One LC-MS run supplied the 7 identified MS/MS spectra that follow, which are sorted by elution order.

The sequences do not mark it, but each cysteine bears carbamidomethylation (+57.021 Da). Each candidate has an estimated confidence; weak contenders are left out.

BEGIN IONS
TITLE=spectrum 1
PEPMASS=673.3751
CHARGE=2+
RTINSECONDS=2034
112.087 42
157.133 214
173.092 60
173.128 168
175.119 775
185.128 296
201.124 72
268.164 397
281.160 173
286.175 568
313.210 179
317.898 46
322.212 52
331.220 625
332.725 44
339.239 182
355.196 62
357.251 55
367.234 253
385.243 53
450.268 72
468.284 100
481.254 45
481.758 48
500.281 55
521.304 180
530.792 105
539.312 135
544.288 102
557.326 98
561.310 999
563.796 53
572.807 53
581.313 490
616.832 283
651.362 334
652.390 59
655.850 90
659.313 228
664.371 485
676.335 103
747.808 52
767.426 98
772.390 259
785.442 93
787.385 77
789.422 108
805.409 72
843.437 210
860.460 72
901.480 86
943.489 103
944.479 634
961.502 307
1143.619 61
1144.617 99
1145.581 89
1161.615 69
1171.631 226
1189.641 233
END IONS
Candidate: LATVTALDTERGV
Conf.: probable
Modifications: none
Molecular formula: C57H100N16O21
Precursor error: +8.0 ppm
Share of listed intensity explained: 67%
Bonds covered: 9 of 12
From protein: Kelch domain-containing protein 9 (KLHDC9, Q8NEP7)
Measured neutral mass: 1344.736 Da
Order not fixed by the main ion series: T9-R11, G12-V13
What each peak is: 561.310: y5, 944.479: y9-17, 286.175: b3, 581.313: y11(2+), 664.371: precursor-18(2+), 268.164: b3-18, 961.502: y9, 185.128: b2, 616.832: y12(2+), 772.390: y7-17, 367.234: b4-18, 659.313: y6-17, 1171.631: b11, 157.133: a2, 843.437: y8-17, 173.128: int TV-28, 539.312: b6-18, 789.422: y7, 530.792: y10(2+), 943.489: y9-18, 676.335: y6, 468.284: b5-18, 557.326: b6, 767.426: b8-18, 785.442: b8, 201.124: int TV, 860.460: y8, 1161.615: y11, 1143.619: y11-18, 173.092: int AT, 357.251: a4, 572.807: y11-17(2+), 385.243: b4, 481.758: y9(2+) isotope, 481.254: y9(2+), 112.087: immonium R-17

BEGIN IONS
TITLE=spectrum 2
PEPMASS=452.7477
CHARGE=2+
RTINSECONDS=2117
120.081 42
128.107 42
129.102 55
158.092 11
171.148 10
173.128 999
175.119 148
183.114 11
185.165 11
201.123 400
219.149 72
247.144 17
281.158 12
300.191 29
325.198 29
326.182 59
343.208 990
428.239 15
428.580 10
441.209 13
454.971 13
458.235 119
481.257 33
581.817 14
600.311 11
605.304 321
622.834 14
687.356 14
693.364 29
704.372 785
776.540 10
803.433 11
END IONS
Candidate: TVVFDPAR
Conf.: confident
Modifications: none
Molecular formula: C41H65N11O12
Precursor error: -0.6 ppm
Share of listed intensity explained: 93%
Bonds covered: 6 of 7
From protein: Kelch domain-containing protein 9 (KLHDC9, Q8NEP7)
Measured neutral mass: 903.481 Da
Order not fixed by the main ion series: P6-A7
What each peak is: 173.128: a2, 343.208: y3, 704.372: y6, 201.123: b2, 605.304: y5, 175.119: y1, 458.235: y4, 219.149: int VF-28, 326.182: y3-17, 120.081: immonium F, 325.198: y3-18, 300.191: b3, 247.144: int VF, 441.209: y4-17, 158.092: y1-17, 183.114: b2-18, 803.433: y7

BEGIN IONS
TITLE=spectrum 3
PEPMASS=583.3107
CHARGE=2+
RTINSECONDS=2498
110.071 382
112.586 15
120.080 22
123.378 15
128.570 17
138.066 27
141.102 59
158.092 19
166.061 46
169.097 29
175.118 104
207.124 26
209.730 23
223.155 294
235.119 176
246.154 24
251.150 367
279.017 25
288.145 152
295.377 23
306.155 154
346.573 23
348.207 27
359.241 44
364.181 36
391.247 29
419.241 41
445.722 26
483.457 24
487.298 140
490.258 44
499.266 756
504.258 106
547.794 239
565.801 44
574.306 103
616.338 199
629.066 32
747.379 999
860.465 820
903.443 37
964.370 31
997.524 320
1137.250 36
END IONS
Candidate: APHLMEQLAR
Conf.: confident
Modifications: none
Molecular formula: C50H84N16O14S
Precursor error: -0.4 ppm
Share of listed intensity explained: 90%
Bonds covered: 9 of 9
From protein: Kelch domain-containing protein 9 (KLHDC9, Q8NEP7)
Measured neutral mass: 1164.607 Da
Order not fixed by the main ion series: none
What each peak is: 747.379: y6, 860.465: y7, 499.266: y8(2+), 110.071: immonium H, 251.150: int HL, 997.524: y8, 223.155: int HL-28, 547.794: y9(2+), 616.338: y5, 235.119: int PH, 306.155: b3, 288.145: b3-18, 487.298: y4, 175.118: y1, 574.306: precursor-18(2+), 141.102: a2, 490.258: y8-18(2+), 359.241: y3, 419.241: b4, 903.443: b8-17, 391.247: a4, 169.097: b2, 207.124: int PH-28, 246.154: y2, 158.092: y1-17

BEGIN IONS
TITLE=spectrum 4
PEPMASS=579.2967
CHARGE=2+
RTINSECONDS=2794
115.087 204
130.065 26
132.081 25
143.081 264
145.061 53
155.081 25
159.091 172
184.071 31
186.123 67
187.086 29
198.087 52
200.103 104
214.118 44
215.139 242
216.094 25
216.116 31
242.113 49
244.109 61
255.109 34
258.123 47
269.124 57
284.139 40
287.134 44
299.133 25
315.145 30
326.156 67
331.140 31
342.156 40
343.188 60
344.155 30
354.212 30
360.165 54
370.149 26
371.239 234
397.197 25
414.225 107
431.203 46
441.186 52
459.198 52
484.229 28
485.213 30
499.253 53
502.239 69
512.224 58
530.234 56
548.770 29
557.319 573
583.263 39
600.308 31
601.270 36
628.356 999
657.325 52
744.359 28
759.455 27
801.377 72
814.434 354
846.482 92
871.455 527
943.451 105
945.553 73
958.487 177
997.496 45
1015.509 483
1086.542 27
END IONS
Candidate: AAGSGWAWRPV
Conf.: confident
Modifications: none
Molecular formula: C54H76N16O13
Precursor error: +0.9 ppm
Share of listed intensity explained: 80%
Bonds covered: 9 of 10
From protein: Kelch domain-containing protein 9 (KLHDC9, Q8NEP7)
Measured neutral mass: 1156.579 Da
Order not fixed by the main ion series: P10-V11
What each peak is: 628.356: y5, 557.319: y4, 871.455: y7, 1015.509: y9, 814.434: y6, 143.081: b2, 215.139: y2, 371.239: y3, 115.087: a2, 958.487: y8, 159.091: immonium W, 414.225: int AWR, 943.451: b9, 200.103: b3, 502.239: a6, 244.109: int GW, 343.188: int WR, 512.224: b6-18, 269.124: b4-18, 530.234: b6, 499.253: y9-18(2+), 145.061: int GS, 258.123: int WA, 997.496: y9-18, 287.134: b4, 583.263: b7-18, 601.270: b7, 331.140: int SGW, 354.212: y3-17, 315.145: int GWA, 344.155: b5, 1086.542: y10

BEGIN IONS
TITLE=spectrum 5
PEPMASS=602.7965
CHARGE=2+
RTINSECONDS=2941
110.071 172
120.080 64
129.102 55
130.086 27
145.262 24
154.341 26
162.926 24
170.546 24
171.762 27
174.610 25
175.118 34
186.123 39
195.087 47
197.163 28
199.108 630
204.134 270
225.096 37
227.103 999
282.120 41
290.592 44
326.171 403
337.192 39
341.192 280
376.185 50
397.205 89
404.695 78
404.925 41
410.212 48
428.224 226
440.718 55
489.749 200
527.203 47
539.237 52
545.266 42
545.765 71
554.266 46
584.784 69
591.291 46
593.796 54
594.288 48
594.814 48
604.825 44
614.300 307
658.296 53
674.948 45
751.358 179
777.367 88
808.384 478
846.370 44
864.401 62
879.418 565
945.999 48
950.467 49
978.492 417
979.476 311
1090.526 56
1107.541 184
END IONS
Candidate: PEVAGHWSHGK
Conf.: confident
Modifications: none
Molecular formula: C54H77N17O15
Precursor error: -0.0 ppm
Share of listed intensity explained: 83%
Bonds covered: 9 of 10
From protein: Kelch domain-containing protein 9 (KLHDC9, Q8NEP7)
Measured neutral mass: 1203.578 Da
Order not fixed by the main ion series: G10-K11
What each peak is: 227.103: b2, 199.108: a2, 879.418: y8, 808.384: y7, 978.492: y9, 326.171: b3, 614.300: y5, 341.192: y3, 204.134: y2, 428.224: y4, 489.749: y9(2+), 1107.541: y10, 751.358: y6, 110.071: immonium H, 397.205: b4, 777.367: b7, 404.695: y7(2+), 545.765: y10-17(2+), 864.401: b8, 129.102: y1-18, 593.796: precursor-18(2+), 376.185: y6(2+), 594.288: precursor-17(2+), 410.212: y4-18, 195.087: int GH, 554.266: y10(2+), 591.291: b6, 545.266: y10-18(2+), 282.120: int SHG, 186.123: y2-18, 225.096: int SH, 130.086: y1-17

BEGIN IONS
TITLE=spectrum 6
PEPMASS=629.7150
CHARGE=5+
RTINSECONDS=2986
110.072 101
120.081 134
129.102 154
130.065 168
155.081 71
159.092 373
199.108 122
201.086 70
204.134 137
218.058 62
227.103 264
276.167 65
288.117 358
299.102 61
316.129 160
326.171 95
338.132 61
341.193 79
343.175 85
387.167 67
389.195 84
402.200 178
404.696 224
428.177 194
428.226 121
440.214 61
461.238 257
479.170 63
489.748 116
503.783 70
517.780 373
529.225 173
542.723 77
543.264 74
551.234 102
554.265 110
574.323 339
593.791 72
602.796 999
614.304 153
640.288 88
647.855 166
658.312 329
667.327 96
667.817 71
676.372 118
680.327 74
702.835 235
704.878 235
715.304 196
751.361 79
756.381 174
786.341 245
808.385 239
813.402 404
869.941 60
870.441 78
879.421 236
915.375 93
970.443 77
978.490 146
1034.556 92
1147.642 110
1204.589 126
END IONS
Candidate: (ac)-GPHPGHQLLLFGGCNLAEPEVAGHWSHGK
Conf.: probable
Modifications: acetylation on the N-terminus
Molecular formula: C141H206N42O39S
Precursor error: +7.6 ppm
Share of listed intensity explained: 51%
Bonds covered: 12 of 28
From protein: Kelch domain-containing protein 9 (KLHDC9, Q8NEP7)
Measured neutral mass: 3143.539 Da
Order not fixed by the main ion series: G1-N15, A17-E18, G28-K29
What each peak is: 602.796: y11(2+), 159.092: immonium W, 658.312: y12-18(2+), 227.103: int EP, 808.385: y7, 879.421: y8, 702.835: y13(2+), 404.696: y7(2+), 402.200: y11(3+), 129.102: y1-18, 614.304: y5, 978.490: y9, 204.134: y2, 120.081: immonium F, 1204.589: y11, 199.108: int EP-28, 428.226: y4, 489.748: y9(2+), 554.265: y10(2+), 110.072: immonium H, 326.171: int PEV, 389.195: int PHPG, 751.361: y6, 341.193: y3, 543.264: b15(3+), 593.791: y11-18(2+), 155.081: int PG, 201.086: int AE, 218.058: int GC, 440.214: y8(2+)

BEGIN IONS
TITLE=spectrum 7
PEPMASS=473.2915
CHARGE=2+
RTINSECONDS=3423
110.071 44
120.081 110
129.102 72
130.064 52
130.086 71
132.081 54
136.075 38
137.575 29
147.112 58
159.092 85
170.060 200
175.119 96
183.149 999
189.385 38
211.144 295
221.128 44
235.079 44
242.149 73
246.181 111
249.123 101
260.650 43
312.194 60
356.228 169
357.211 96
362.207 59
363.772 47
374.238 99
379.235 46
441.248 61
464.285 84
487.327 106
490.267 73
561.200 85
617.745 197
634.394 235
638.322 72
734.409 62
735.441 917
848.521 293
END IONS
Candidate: PLTFIQVK
Conf.: confident
Modifications: none
Molecular formula: C46H76N10O11
Precursor error: -1.1 ppm
Share of listed intensity explained: 77%
Bonds covered: 7 of 7
From protein: Beta-galactosidase (GLB1, P16278)
Measured neutral mass: 944.568 Da
Order not fixed by the main ion series: none
What each peak is: 183.149: a2, 735.441: y6, 211.144: b2, 848.521: y7, 634.394: y5, 356.228: y3-18, 246.181: y2, 120.081: immonium F, 487.327: y4, 249.123: int TF, 374.238: y3, 357.211: y3-17, 464.285: precursor-18(2+), 490.267: int TFIQ, 242.149: int IQ, 129.102: y1-18, 130.086: y1-17, 441.248: b4-18, 312.194: b3, 362.207: int LTF, 147.112: y1, 221.128: int TF-28

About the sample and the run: Species: Homo sapiens. Acquired with HCD fragmentation.